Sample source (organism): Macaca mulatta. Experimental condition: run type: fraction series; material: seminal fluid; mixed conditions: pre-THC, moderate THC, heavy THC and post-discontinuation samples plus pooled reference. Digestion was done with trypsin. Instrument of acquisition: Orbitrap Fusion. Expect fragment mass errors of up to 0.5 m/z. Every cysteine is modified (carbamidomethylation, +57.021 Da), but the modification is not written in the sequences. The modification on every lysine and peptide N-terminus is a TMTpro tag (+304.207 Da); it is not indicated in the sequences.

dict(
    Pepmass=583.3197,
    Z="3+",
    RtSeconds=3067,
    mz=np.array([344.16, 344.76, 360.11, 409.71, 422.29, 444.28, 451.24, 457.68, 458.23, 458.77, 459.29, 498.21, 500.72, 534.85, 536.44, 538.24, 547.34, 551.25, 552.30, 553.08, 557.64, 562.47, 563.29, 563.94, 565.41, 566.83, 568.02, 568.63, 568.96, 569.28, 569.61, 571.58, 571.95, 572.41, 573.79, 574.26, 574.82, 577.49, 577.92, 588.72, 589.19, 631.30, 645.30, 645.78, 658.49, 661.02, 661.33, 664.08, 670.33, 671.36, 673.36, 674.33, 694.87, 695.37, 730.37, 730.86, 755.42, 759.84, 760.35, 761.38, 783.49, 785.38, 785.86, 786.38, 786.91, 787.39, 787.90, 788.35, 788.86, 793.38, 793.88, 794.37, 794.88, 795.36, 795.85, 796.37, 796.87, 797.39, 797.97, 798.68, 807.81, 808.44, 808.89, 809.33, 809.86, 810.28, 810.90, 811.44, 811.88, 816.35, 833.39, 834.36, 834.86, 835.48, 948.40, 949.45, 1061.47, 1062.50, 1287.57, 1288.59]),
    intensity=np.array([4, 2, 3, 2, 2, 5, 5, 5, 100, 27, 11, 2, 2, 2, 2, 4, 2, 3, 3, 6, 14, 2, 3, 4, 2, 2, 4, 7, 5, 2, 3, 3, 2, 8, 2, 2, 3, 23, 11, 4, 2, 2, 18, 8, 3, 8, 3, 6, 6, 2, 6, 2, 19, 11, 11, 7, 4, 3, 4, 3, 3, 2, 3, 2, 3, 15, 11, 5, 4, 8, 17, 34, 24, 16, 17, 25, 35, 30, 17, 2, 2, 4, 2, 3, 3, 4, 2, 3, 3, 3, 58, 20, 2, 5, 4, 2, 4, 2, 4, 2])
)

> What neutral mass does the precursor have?
(m/z − 1.00728) × 3 = 1746.937 Da.

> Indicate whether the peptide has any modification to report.
No, none to report.

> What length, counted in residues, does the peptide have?
The peptide has 12 residues.

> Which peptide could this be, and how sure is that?
- RPEIDCTLVANR	0.99

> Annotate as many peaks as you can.
b5 2+ at 458.23, y7 at 833.39, p-H2O 3+ at 577.49, y7 isotope at 834.36, b9 2+ at 694.87, b8 2+ at 645.30, b11 2+ at 787.39, b10 2+ at 730.37, y5 at 572.41, y6 at 673.36, y11 at 1287.57, y9 at 1061.47, y8 at 948.40, y3 at 360.11, y6 isotope at 674.33, y11 isotope at 1288.59, y9 isotope at 1062.50, y8 isotope at 949.45